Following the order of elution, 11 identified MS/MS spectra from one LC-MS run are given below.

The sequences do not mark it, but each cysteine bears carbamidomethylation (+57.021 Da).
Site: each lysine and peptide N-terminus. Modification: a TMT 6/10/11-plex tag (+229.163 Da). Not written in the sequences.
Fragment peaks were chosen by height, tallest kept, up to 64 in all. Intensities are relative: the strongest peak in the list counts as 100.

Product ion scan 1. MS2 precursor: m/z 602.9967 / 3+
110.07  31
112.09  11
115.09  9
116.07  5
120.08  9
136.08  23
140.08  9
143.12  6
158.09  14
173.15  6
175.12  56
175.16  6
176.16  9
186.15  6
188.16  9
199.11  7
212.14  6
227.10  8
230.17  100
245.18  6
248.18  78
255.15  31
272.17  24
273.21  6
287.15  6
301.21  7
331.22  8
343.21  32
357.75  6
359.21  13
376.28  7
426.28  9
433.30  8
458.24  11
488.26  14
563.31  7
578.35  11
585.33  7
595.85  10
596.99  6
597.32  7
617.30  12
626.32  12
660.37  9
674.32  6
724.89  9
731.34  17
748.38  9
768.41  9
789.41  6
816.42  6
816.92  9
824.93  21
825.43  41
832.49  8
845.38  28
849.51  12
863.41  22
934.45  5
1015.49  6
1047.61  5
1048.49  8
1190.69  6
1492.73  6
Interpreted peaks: {"whole tag": 230.17, "y1": 175.12, "y2-17": 255.15, "b6": 845.38, "y2": 272.17, "imm. Y": 136.08, "b5": 731.34, "y1-17": 158.09, "b2": 488.26, "b1": 359.21, "b3": 617.30, "y5": 849.51, "imm. R-17": 112.09, "int GYK": 578.35, "y9^2": 595.85, "y11^2": 724.89, "y10^2": 660.37, "b10^2": 768.41, "a1": 331.22, "y5-17": 832.49, "prec-17^3": 597.32, "b4": 674.32, "y9": 1190.69, "b8": 1015.49, "prec-18^3": 596.99}
What it could be:
* EEEGGNLGYKPR | confident

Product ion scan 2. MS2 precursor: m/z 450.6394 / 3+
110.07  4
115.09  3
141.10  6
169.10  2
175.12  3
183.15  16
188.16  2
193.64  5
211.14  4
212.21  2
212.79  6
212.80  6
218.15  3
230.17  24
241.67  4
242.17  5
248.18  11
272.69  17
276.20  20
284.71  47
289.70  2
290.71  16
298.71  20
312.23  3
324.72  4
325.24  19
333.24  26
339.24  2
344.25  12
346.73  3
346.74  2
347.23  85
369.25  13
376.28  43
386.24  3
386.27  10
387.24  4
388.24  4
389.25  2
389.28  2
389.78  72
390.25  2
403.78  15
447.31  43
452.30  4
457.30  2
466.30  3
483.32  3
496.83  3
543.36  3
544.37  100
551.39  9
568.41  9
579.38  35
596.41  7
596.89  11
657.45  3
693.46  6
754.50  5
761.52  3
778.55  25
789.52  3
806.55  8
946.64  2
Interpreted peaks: {"y3": 544.37, "b4^2": 347.23, "y1": 376.28, "y2": 447.31, "b3-17": 579.38, "a5": 778.55, "whole tag": 230.17, "b3^2": 298.71, "y3^2": 272.69, "int PI-28": 183.15, "b5^2": 403.78, "y5-17^2": 369.25, "b1": 386.27, "a3": 568.41, "b5": 806.55, "b3": 596.41, "b4": 693.46, "int PA-28": 141.10, "b1^2": 193.64, "b2^2": 242.17, "y5": 754.50, "int PI": 211.14, "b6^2": 452.30, "y4": 657.45, "b2-17": 466.30, "b2": 483.32, "b5-17": 789.52, "int PA": 169.10, "b3-18^2": 289.70}
What it could be:
* RPIPIPAK | confident

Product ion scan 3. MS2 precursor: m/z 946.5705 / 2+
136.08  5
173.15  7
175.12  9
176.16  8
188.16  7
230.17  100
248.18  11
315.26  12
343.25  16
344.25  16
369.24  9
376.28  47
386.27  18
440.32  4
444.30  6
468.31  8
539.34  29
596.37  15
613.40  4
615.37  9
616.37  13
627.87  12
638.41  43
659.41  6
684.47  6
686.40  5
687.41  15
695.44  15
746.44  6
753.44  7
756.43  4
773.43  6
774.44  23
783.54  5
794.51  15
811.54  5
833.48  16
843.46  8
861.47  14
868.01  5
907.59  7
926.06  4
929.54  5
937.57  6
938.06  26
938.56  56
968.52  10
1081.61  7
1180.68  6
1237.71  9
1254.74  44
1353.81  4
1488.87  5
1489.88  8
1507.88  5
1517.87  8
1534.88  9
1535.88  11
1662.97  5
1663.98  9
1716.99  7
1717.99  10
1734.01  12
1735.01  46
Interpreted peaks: {"whole tag": 230.17, "prec-17^2 iso1": 938.56, "y1": 376.28, "b9": 1254.74, "y3": 638.41, "y2": 539.34, "prec-17^2": 938.06, "b1": 386.27, "b3-17": 596.37, "b5-17": 794.51, "b4-17": 695.44, "b9^2": 627.87, "y6": 968.52, "b9-17": 1237.71, "y11-18 iso1": 1489.88, "b2-17": 468.31, "y7": 1081.61, "b6-17": 907.59, "y4": 753.44, "y8": 1180.68, "prec-18^2": 937.57, "y11-18": 1488.87, "imm. Y": 136.08, "b5": 811.54, "a5": 783.54, "b3": 613.40, "b10": 1353.81}
What it could be:
* RVQVVLSQDVYK | confident

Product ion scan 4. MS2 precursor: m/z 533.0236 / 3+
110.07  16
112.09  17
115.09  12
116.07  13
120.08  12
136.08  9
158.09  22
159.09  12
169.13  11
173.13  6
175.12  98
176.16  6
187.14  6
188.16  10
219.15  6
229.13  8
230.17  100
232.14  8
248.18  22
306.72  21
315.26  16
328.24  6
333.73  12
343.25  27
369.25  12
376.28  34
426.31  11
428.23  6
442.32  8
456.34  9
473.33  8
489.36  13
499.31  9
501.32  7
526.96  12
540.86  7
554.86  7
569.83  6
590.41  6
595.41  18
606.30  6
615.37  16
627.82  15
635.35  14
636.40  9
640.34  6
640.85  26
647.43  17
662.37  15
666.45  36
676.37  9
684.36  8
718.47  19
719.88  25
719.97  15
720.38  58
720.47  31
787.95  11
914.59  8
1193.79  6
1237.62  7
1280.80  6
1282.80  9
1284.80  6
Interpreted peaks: {"whole tag": 230.17, "b4-17": 666.45, "y1": 376.28, "b1": 343.25, "b3^2": 306.72, "y5": 718.47, "b3-17": 595.41, "y4": 647.43, "imm. R-17": 112.09, "a1": 315.26, "y2": 489.36, "b4-17^2": 333.73, "b2": 456.34, "y7": 914.59, "b9^2": 554.86, "y3": 590.41}
What it could be:
* LLRAPVAGTIK | confident

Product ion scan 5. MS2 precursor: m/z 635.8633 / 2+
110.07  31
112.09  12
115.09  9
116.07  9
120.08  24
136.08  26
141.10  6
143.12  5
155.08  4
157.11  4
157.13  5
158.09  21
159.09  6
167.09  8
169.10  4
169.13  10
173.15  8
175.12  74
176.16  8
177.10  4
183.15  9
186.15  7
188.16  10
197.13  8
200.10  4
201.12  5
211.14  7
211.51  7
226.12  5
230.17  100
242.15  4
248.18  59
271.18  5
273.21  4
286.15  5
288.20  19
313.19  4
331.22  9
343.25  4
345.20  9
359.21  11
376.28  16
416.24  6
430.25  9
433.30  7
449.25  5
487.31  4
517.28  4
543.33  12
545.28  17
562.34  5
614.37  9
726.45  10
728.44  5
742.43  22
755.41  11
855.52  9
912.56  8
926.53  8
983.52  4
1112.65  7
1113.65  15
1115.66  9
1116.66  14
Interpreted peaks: {"whole tag": 230.17, "y1": 175.12, "y1-17": 158.09, "y2": 288.20, "b3": 545.28, "imm. R-17": 112.09, "b5": 755.41, "y6": 726.45, "b1": 345.20, "y8": 926.53, "b2": 416.24, "y2-17": 271.18, "a3": 517.28, "y1-18": 157.11, "b7": 983.52}
What it could be:
* DAEPLVELR | confident
Likely also present: EAIAQIIQR, charge 2, m/z 635.89; its peaks: b2 430.25, b3 543.33, b4 614.37, y6 728.44, b5 742.43, b6 855.52, y8 912.56

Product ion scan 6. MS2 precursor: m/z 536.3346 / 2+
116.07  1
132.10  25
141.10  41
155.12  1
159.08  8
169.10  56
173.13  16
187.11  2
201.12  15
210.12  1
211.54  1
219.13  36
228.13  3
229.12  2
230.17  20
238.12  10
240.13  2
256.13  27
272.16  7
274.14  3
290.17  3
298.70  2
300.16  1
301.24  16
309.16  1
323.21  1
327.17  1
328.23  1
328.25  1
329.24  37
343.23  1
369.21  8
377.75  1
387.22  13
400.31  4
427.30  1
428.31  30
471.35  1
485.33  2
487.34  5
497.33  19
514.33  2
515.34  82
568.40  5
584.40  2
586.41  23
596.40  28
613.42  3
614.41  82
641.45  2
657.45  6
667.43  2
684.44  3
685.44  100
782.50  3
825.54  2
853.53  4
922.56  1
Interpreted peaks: {"b5": 685.44, "b3": 515.34, "b4": 614.41, "int AP": 169.10, "int AP-28": 141.10, "b1": 329.24, "y2": 219.13, "b2": 428.31, "b4-18": 596.40, "int PAS": 256.13, "y1": 132.10, "a4": 586.41, "whole tag": 230.17, "b3-18": 497.33, "a1": 301.24, "y2-18": 201.12, "y4": 387.22, "int PAS-18": 238.12, "y4-18": 369.21, "int AS": 159.08, "y3-18": 272.16, "a5": 657.45, "a3": 487.34, "a2": 400.31, "b7": 853.53, "y3": 290.17, "b6": 782.50, "int APA": 240.13, "int VS": 187.11, "a7": 825.54, "b5-18": 667.43, "int APAS": 327.17, "b8-18": 922.56}
What it could be:
* VVSVAPASL | confident

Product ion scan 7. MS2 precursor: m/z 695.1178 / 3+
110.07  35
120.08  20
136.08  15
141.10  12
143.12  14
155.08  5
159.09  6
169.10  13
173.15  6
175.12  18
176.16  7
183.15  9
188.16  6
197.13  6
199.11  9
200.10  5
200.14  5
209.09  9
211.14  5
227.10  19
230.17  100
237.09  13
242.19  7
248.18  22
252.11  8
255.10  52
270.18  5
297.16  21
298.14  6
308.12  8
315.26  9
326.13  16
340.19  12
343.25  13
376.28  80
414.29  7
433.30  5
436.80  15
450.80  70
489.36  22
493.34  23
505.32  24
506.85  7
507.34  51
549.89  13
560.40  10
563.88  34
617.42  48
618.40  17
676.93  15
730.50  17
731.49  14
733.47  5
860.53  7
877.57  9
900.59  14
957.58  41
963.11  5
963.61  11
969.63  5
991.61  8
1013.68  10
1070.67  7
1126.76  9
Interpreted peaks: {"whole tag": 230.17, "y1": 376.28, "b4^2": 450.80, "b5^2": 507.34, "y6": 957.58, "b6^2": 563.88, "y2": 505.32, "y3": 618.40, "b8^2": 676.93, "y4": 731.49, "b4": 900.59, "b1": 343.25, "int LPE": 340.19, "b5": 1013.68, "a1": 315.26, "b6": 1126.76, "b2": 414.29, "y7": 1070.67, "y5": 860.53, "b9^2": 733.47}
What it could be:
* IAKEILPELLEK | confident

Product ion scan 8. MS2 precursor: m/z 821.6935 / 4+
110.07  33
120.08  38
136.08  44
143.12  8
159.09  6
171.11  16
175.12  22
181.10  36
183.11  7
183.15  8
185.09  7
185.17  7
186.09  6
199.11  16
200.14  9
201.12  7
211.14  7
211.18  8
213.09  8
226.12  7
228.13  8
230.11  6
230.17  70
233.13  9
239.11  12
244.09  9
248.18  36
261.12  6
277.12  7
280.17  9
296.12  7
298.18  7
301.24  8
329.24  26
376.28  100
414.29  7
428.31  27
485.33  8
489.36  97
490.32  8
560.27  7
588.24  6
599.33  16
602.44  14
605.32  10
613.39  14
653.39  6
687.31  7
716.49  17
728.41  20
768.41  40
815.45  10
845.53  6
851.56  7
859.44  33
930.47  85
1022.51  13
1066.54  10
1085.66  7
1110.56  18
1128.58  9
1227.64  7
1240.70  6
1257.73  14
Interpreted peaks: {"y1": 376.28, "y2": 489.36, "b7": 930.47, "whole tag": 230.17, "imm. Y": 136.08, "int PT-18": 181.10, "imm. H": 110.07, "b2": 428.31, "b1": 329.24, "b5": 728.41, "b9-18": 1110.56, "y4": 716.49, "int PT": 199.11, "int PT-28": 171.11, "y3": 602.44, "y9": 1257.73, "b4": 613.39, "int HT": 239.11, "b6": 815.45, "int PTV-18": 280.17, "int QD": 244.09, "b9": 1128.58, "int NL-28": 200.14, "a1": 301.24, "int NL": 228.13, "b3": 485.33, "int DP": 213.09, "int PTV": 298.18, "int TV": 201.12, "b10": 1227.64, "int TV-18": 183.11, "int DP-28": 185.09, "y5": 845.53, "int GQ": 186.09, "y9-17": 1240.70}
What it could be:
* VVGQDSDPTVIVDYAHTPDSLENLLK | confident

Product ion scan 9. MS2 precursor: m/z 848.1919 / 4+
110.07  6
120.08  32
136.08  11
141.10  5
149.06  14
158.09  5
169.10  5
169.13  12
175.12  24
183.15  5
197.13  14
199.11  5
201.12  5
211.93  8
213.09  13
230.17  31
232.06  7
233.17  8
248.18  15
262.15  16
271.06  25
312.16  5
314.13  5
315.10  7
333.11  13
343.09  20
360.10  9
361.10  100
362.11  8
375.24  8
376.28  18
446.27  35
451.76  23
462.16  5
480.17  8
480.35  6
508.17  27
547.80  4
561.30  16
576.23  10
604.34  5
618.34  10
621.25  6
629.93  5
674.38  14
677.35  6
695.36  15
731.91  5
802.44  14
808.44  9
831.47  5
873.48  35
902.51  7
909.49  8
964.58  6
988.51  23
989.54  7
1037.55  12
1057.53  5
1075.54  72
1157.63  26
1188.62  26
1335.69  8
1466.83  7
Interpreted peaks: {"imm. F": 120.08, "whole tag": 230.17, "y11": 1157.63, "y1": 175.12, "y8^2": 451.76, "b5": 695.36, "b8": 1037.55, "int PTDFD": 576.23, "b6": 808.44, "b7": 909.49, "y14": 1466.83, "y9": 989.54, "y8": 902.51, "b5-18": 677.35, "y1-17": 158.09, "y7": 831.47, "int PTD": 314.13, "int PDV": 312.16}
What it could be:
* GFSSSLTQPTDFDPDVPVLPASATIQSVQR | fairly confident

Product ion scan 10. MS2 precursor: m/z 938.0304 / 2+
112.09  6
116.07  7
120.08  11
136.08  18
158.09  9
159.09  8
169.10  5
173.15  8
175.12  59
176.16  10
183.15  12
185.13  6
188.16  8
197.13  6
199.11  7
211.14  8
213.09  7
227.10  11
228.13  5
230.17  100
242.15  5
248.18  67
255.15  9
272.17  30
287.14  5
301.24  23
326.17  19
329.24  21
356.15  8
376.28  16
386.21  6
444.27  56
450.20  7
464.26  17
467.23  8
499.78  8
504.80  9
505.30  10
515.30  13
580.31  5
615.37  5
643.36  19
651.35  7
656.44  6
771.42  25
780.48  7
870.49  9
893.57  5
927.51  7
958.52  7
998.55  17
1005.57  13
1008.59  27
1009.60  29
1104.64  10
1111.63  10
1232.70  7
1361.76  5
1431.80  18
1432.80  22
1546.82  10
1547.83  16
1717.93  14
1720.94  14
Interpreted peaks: {"whole tag": 230.17, "y1": 175.12, "b2": 444.27, "b5": 771.42, "a1": 301.24, "y13 iso1": 1432.80, "b1": 329.24, "b4": 643.36, "imm. Y": 136.08, "y13": 1431.80, "b8": 998.55, "y14 iso1": 1547.83, "b3": 515.30, "y9": 1005.57, "b9": 1111.63, "y10": 1104.64, "y14": 1546.82, "b6": 870.49, "y1-17": 158.09, "y3": 467.23, "y11": 1232.70, "y5": 651.35, "b7": 927.51, "y3-17": 450.20, "imm. R-17": 112.09, "y2-17": 287.14, "int GAL": 242.15, "int VGA": 228.13, "a4": 615.37, "y4": 580.31}
What it could be:
* VDAQQVGALIALYER | confident

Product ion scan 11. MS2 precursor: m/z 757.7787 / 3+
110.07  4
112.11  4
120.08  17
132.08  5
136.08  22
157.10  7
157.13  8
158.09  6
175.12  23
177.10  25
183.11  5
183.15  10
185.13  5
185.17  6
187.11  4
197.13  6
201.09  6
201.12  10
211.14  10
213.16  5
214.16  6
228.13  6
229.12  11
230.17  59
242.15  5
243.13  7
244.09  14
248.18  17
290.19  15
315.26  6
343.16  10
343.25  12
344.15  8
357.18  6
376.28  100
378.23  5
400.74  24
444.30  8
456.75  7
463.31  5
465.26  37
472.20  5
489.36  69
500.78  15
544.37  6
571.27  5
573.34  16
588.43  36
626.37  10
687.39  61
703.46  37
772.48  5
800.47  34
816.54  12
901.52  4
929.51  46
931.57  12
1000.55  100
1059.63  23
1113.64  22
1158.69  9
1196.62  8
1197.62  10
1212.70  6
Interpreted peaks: {"y1": 376.28, "b7": 1000.55, "y2": 489.36, "b4": 687.39, "whole tag": 230.17, "b6": 929.51, "y4": 703.46, "y3": 588.43, "b5": 800.47, "y8": 1059.63, "b8": 1113.64, "b3": 573.34, "int EN": 244.09, "y5": 816.54, "y6": 931.57, "b1": 343.25, "int DL": 229.12, "int VGAD": 343.16, "int DL-28": 201.12, "y9": 1158.69, "int AI-28": 157.13, "b2": 444.30, "int DLD": 344.15, "int LE": 243.13, "int VG": 157.10, "int IV-28": 185.17, "int NL": 228.13, "int ENL": 357.18, "a1": 315.26, "b9": 1212.70, "int EA": 201.09, "int IV": 213.16, "int AI": 185.13, "a5": 772.48, "a6": 901.52}
What it could be:
* ITENLEAIVGADLDVLK | confident

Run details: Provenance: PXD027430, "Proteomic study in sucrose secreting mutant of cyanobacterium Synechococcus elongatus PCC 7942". Derived from Synechococcus elongatus PCC 7942 = FACHB-805. Proteomic analysis of a Synechococcus elongatus PCC 7942 strain engineered for inducible sucrose secretion, to see how sucrose export changes the proteome. Samples were TMT-labelled and pooled, so the single run holds several conditions mixed together. Protein pellets digested with trypsin in ammonium bicarbonate/trifluoroethanol after TCEP/iodoacetamide; C18 StageTip cleanup; TMT labelling, pooled, SepPak cleanup; nanoLC C18 125 min gradient; Q Exactive HF-X, top-10 HCD. The proteins underwent trypsin digestion.